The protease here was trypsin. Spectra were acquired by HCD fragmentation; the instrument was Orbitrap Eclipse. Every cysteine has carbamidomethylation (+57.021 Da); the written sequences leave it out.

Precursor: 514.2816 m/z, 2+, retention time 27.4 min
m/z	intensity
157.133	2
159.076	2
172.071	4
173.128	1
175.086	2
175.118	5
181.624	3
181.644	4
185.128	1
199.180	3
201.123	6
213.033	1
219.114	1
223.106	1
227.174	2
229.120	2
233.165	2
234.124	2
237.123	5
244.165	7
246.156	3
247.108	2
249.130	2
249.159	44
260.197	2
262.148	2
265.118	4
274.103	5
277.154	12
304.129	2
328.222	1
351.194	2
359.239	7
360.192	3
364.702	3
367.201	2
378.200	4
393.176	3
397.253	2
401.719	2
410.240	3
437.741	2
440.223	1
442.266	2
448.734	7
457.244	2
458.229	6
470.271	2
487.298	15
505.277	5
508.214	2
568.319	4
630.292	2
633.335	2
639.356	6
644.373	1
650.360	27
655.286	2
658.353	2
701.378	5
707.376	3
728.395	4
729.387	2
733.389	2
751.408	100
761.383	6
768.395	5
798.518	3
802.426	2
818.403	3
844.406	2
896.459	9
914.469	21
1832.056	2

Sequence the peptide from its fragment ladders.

Taking the precursor at m/z 514.2816 with its charge of 2+, we get a neutral mass of 1026.549 Da.

y ladder, read from the C-terminal end, beginning with water plus a proton (19.018):
y1 175.118: +156.100 = R
y2 246.156: +71.038 = A
y3 359.239: +113.083 = L/I
y4 487.298: +128.059 = Q
y5 650.360: +163.062 = Y
y6 751.408: +101.048 = T
y7 914.469: +163.061 = Y
Remaining mass between the last y ion and MH+: 113.09 = L/I

b ladder (N-terminus first), start = proton (1.007):
b2 277.154: +276.147 = a gap that fits L/I + Y (order open)
b3 378.200: +101.046 = T

Peptide matched to the spectrum: LYTYQIAR, computed mass 1026.550 Da. Note that the steps do not separate L from I.

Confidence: 0.99
Peaks accounted for:
* 157.13 = internal IA-CO
* 175.12 = y1
* 185.13 = internal IA
* 237.12 = internal YT-CO
* 246.16 = y2
* 247.11 = internal YT-H2O
* 249.16 = a2
* 265.12 = internal YT
* 277.15 = b2
* 359.24 = y3
* 360.19 = b3-H2O
* 367.20 = y6-H2O^2
* 378.20 = b3
* 393.18 = internal TYQ
* 448.73 = y7-H2O^2
* 470.27 = y4-NH3
* 487.30 = y4
* 505.28 = prec-H2O^2
* 633.34 = y5-NH3
* 650.36 = y5
* 751.41 = y6
* 896.46 = y7-H2O
* 914.47 = y7